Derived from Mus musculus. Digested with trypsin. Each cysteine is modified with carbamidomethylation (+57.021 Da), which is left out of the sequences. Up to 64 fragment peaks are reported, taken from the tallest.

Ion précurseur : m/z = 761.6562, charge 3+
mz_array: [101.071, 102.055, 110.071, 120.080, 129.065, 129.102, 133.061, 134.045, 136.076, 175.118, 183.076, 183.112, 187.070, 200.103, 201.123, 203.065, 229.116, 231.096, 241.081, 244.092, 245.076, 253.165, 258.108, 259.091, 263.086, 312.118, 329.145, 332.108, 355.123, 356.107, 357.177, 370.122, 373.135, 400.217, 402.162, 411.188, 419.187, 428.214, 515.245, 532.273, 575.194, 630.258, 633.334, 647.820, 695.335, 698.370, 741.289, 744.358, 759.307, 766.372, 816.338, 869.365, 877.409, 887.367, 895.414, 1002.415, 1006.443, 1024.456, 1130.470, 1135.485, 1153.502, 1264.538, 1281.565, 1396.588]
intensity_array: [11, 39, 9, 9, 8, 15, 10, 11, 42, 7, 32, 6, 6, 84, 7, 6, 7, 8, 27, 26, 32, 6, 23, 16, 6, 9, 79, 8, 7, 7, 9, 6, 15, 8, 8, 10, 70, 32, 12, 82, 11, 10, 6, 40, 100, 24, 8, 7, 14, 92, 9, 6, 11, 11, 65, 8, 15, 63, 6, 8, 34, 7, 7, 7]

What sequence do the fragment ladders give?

Charge 3+ and m/z 761.6562 put the neutral mass of the precursor at 2281.947 Da.

Reading from the C-terminal end, the y series starts at water plus a proton (19.018):
y1 134.045: +115.027 = D
y2 263.086: +129.041 = E
y3 419.187: +156.101 = R
y4 532.273: +113.086 = L/I
y5 695.335: +163.062 = Y
y6 766.372: +71.037 = A
y7 895.414: +129.042 = E
y8 1024.456: +129.042 = E
y9 1153.502: +129.046 = E
y10 1281.565: +128.063 = Q
y11 1396.588: +115.023 = D
From the last y ion to the whole peptide (MH+): 886.37 = a gap (residues unknown)

For the b series, read from the N-terminus and start from a proton (1.007):
b2 200.103: +199.096 = perhaps A + Q (order unknown)
b3 329.145: +129.042 = E
b4 428.214: +99.069 = V
b5 515.245: +87.031 = S
b7 759.307: +244.062 = perhaps D + E (order unknown)
b8 816.338: +57.031 = G
b9 887.367: +71.029 = A
b11 1130.470: +243.103 = perhaps D + K, or D + Q, or E + N, or G + W (order unknown)

From these steps alone: {199.096}EVS{244.062}GADQEEEAYLRED. Mass does not tell L from I, so L stands for either.

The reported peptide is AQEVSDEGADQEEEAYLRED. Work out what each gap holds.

Gap 199.096 -> AQ (199.096)
Gap 244.062 -> DE (244.070)
Whole peptide: calculated 2281.946 Da, measured 2281.947.

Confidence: confident
Fragment assignments:
101.07  immonium Q
102.06  immonium E
129.07  internal GA
134.05  y1
136.08  immonium Y
183.08  b2-NH3
187.07  internal EG
200.10  b2
201.12  internal EV-CO
203.07  internal SD
229.12  internal EV
231.10  internal EE-CO
241.08  internal EE-H2O
244.09  internal DQ
245.08  y2-H2O
258.11  internal QE
259.09  internal EE
263.09  y2
312.12  b3-NH3
329.15  b3
332.11  internal SDE
355.12  internal DQE-H2O
357.18  internal QEV
373.14  internal DQE
400.22  a4
402.16  y3-NH3
411.19  b4-NH3
419.19  y3
428.21  b4
515.25  b5
532.27  y4
695.34  y5
759.31  b7
766.37  y6
816.34  b8
869.37  b9-H2O
877.41  y7-H2O
887.37  b9
895.41  y7
1006.44  y8-H2O
1024.46  y8
1130.47  b11
1135.49  y9-H2O
1153.50  y9
1264.54  y10-NH3
1281.57  y10
1396.59  y11